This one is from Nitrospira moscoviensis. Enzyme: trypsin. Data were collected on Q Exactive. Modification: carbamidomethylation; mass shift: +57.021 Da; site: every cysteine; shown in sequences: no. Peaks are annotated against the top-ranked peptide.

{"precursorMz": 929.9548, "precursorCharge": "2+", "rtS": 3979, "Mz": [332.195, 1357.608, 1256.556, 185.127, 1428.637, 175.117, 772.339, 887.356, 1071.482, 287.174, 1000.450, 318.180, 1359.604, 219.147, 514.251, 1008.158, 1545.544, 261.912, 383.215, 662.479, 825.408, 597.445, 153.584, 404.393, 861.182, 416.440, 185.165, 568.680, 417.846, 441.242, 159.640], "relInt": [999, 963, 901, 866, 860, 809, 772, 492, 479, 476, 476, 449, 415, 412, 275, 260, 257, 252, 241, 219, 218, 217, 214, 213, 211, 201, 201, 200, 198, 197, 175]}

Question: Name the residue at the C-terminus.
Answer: It is arginine (R).

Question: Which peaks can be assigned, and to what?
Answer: 175.117 (y1+) | 383.215 (y3+) | 514.251 (y4+) | 772.339 (y6+) | 887.356 (y7+) | 1000.450 (y8+) | 1071.482 (y9+) | 1256.556 (y11+) | 1357.608 (y12+) | 1428.637 (y13+) | 185.127 (b2+) | 332.195 (b3+) | 318.180 (internal-AFV)

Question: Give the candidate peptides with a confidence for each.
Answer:
#1 LAFVATGQALDEEMAHR (prob. 0.99)